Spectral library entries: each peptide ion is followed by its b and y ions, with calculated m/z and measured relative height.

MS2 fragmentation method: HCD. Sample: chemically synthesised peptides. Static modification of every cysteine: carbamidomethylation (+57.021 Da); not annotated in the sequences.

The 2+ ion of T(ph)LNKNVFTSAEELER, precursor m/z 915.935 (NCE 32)
175.119	16	y1
417.246	5	y3
546.288	8	y4
675.331	6	y5
711.865	71	y12++
746.368	10	y6
768.886	12	y13++
825.428	9	y14++
833.400	24	y7
934.448	46	y8
1081.516	100	y9
1180.584	57	y10
1294.627	88	y11
1422.722	33	y12

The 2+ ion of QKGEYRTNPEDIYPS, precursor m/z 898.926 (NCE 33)
203.103	100	y2
366.166	16	y3
594.277	3	y5
659.805	14	b11++
716.347	7	b12++
977.480	6	b8
1203.575	3	b10
1318.602	26	b11
1431.686	7	b12
1540.691	2	y13
1594.750	5	b13

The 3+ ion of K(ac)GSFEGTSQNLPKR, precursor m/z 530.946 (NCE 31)
175.119	21	y1
200.637	4	y3++
228.134	45	b2
257.179	3	y4++
296.142	3	b5++
303.214	4	y2
314.200	4	y5++
315.166	34	b3
324.653	1	b6++
375.177	5	b7++
378.230	4	y6++
400.267	100	y3
421.746	23	y7++
462.235	5	b4
472.270	8	y8++
500.780	40	y9++
513.351	24	y4
539.744	3	b10++
565.302	35	y10++
591.277	12	b5
596.286	1	b11++
627.394	53	y5
638.836	38	y11++
648.299	7	b6
682.352	45	y12++
710.863	56	y13++
749.346	5	b7
755.452	25	y6
836.378	1	b8
842.484	33	y7
943.532	8	y8
964.437	5	b9
1000.553	28	y9
1078.480	5	b10
1129.596	11	y10

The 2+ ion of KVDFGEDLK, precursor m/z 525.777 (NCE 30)
147.113	28	y1
228.171	11	b2
260.197	95	y2
343.198	16	b3
375.224	8	y3
504.266	4	y4
561.288	14	y5
676.330	7	b6
708.356	30	y6
791.357	72	b7
823.383	100	y7
904.441	16	b8
922.452	59	y8

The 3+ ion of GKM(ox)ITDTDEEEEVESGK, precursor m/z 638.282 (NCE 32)
147.113	7	y1
186.124	20	b2
204.134	23	y2
260.142	2	y5++
291.166	77	y3
331.663	1	b6++
333.159	11	b3
382.186	3	b7++
420.209	77	y4
439.700	9	b8++
446.243	32	b4
504.221	6	b9++
519.277	69	y5
547.291	17	b5
568.742	7	b10++
633.264	5	b11++
648.320	82	y6
662.318	22	b6
697.785	4	b12++
747.319	5	b13++
763.365	15	b7
777.362	100	y7
878.392	40	b8
906.405	64	y8
1007.435	22	b9
1035.448	22	y9
1136.478	10	b10
1150.475	9	y10
1265.520	4	b11

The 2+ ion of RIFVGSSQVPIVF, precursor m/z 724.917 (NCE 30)
166.086	8	y1
265.155	30	y2
330.695	2	b6++
374.211	5	b7++
417.261	2	b3
438.240	6	b8++
475.292	32	y4
487.775	13	b9++
516.329	4	b4
536.301	26	b10++
573.351	1	b5
574.360	2	y5
592.843	5	b11++
642.377	2	b12++
660.383	4	b6
747.415	3	b7
875.473	28	b8
876.483	8	y8
974.542	100	b9
1184.679	32	b11
1283.747	3	b12

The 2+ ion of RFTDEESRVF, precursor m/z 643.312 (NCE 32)
166.086	12	y1
265.155	6	y2
304.177	4	b2
405.224	5	b3
421.256	2	y3
433.188	2	b7++
508.288	58	y4
511.239	80	b8++
520.251	100	b4
560.773	15	b9++
637.330	18	y5
649.294	21	b5
766.373	74	y6
778.337	55	b6
865.369	10	b7
881.400	11	y7
982.448	18	y8
1129.516	29	y9